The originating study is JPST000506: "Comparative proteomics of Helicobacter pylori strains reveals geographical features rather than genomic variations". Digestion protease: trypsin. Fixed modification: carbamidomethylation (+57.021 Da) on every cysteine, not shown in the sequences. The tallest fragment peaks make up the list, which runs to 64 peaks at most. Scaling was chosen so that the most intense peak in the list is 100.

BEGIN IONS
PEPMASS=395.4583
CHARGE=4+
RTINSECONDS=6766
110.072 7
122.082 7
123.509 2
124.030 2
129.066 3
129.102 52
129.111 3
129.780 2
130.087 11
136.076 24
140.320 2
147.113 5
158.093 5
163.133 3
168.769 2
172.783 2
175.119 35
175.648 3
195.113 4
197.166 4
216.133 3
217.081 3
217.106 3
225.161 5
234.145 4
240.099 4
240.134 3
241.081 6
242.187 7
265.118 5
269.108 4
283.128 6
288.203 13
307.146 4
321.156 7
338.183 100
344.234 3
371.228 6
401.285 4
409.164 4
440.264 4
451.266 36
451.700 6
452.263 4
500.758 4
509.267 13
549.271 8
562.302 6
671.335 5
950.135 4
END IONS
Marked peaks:
- 175.119: y1 +R
- 338.183: y2 +Y
- 451.266: y3 +L
- 242.187: b2 +KL
- 371.228: b3 +E
- 158.093: y1-NH3
- 321.156: y2-NH3
- 562.302: y4-NH3
- 225.161: b2-NH3
- 136.076: imm Y
Likeliest peptide: KLEQEKDEQLYR 99%
Molecular formula: C68H111N19O24
Calculated monoisotopic mass: 1577.8049 Da
Mass error: -0.5 ppm
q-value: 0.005
Precursor neutral mass: 1577.804 Da